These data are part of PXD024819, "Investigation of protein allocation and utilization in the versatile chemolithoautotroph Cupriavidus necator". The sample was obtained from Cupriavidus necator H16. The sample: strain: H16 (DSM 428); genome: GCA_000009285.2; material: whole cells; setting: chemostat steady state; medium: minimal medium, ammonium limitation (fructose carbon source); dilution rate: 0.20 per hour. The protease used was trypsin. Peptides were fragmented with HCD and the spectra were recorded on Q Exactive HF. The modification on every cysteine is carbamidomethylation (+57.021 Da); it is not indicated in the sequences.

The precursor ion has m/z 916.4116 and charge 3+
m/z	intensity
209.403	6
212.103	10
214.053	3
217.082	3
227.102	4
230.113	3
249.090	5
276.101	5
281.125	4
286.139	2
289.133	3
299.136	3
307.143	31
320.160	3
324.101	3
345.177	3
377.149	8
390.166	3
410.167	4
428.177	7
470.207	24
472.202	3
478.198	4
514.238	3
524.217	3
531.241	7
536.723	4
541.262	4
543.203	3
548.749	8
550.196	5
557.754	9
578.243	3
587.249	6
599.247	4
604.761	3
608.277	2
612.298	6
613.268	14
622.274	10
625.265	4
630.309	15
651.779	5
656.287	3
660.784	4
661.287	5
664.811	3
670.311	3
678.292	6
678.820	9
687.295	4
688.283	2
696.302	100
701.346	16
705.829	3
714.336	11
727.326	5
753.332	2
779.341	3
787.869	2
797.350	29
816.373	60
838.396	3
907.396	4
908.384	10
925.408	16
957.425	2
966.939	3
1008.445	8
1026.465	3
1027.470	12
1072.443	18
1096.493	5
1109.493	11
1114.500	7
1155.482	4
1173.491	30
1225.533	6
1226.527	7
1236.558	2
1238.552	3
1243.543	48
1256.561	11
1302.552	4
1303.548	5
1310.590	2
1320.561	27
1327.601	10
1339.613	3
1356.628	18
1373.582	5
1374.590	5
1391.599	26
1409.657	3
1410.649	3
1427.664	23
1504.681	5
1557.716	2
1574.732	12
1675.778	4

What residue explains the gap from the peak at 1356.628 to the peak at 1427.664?
The gap equals 71.036 and corresponds to alanine (A), which has a residue mass of 71.037.

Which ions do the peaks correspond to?
307.143  y2
470.207  y3
599.247  y4
696.302  y5
797.350  y6
925.408  y7
1072.443  y8
536.723  y8(2+)
1173.491  y9
587.249  y9(2+)
1320.561  y10
660.784  y10(2+)
1391.599  y11
1504.681  y12
345.177  b3
531.241  b5
630.309  b6
701.346  b7
816.373  b8
1027.470  b10
514.238  b10(2+)
1114.500  b11
557.754  b11(2+)
1243.543  b12
622.274  b12(2+)
1356.628  b13
678.820  b13(2+)
1427.664  b14
714.336  b14(2+)
1574.732  b15
787.869  b15(2+)
1675.778  b16
838.396  b16(2+)
1026.465  b19(2+)
289.133  y2-18
678.292  y5-18
779.341  y6-18
907.396  y7-18
908.384  y7-17
1008.445  y8-64
1109.493  y9-64
1155.482  y9-18
578.243  y9-18(2+)
1256.561  y10-64
1302.552  y10-18
651.779  y10-18(2+)
1327.601  y11-64
1373.582  y11-18
687.295  y11-18(2+)
957.425  y16-18(2+)
612.298  b6-18
1096.493  b11-18
548.749  b11-18(2+)
1225.533  b12-18
1226.527  b12-17
613.268  b12-18(2+)
1409.657  b14-18
1410.649  b14-17
705.829  b14-17(2+)
1557.716  b15-17
966.939  b18-18(2+)
212.103  internal PN
217.082  internal TD
227.102  internal PE
230.113  internal QT
249.090  internal TM[Oxidation]
276.101  internal M[Oxidation]Q
281.125  internal PNS-18
286.139  internal GEV
299.136  internal PNS
320.160  internal AFT
324.101  internal YC
377.149  internal TM[Oxidation]Q
390.166  internal PEY
428.177  internal PNSE
478.198  internal TM[Oxidation]QT
524.217  internal FTM[Oxidation]Q
541.262  internal PNSEI
550.196  internal PEYC
661.287  y10(2+) 13C
1303.548  y10-18 13C
1374.590  y11-18 13C

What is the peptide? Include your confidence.
KTDGEVADPNSEIAFTM[Oxidation]QTPEYCK (0.99)